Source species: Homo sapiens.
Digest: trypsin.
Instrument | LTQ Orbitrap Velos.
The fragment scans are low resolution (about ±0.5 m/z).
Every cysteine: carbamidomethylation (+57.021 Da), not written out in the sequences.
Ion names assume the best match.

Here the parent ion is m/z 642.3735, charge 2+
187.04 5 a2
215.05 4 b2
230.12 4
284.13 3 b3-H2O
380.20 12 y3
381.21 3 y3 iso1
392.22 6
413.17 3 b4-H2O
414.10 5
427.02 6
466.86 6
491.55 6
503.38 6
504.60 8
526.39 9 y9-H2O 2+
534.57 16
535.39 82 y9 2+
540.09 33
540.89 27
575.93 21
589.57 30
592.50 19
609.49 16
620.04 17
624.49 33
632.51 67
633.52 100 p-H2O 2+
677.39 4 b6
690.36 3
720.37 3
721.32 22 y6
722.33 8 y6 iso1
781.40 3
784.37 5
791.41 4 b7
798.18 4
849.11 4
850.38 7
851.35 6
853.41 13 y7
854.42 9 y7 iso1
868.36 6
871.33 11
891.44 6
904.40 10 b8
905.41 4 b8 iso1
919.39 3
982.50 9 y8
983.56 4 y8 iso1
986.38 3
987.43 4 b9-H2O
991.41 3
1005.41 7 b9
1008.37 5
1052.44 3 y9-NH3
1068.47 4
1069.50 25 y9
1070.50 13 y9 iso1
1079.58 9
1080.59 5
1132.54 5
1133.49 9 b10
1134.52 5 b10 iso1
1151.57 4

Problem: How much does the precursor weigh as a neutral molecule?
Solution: The m/z less the proton mass (1.00728), all multiplied by 2, is 1282.732 Da.

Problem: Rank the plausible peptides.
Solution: TLSEK[Label:2H(4)]NNITQK[Label:2H(4)]
How sure: 99%
Other candidates: none

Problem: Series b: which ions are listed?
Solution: b2, b6, b7, b8, b9 and b10.

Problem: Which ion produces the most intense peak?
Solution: The peak at m/z 633.52 belongs to p-H2O 2+, i.e. the whole peptide after loss of water.

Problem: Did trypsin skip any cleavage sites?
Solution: No missed cleavages.

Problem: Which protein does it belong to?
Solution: DNA-dependent protein kinase catalytic subunit (PRKDC, P78527), residues 2825 to 2835.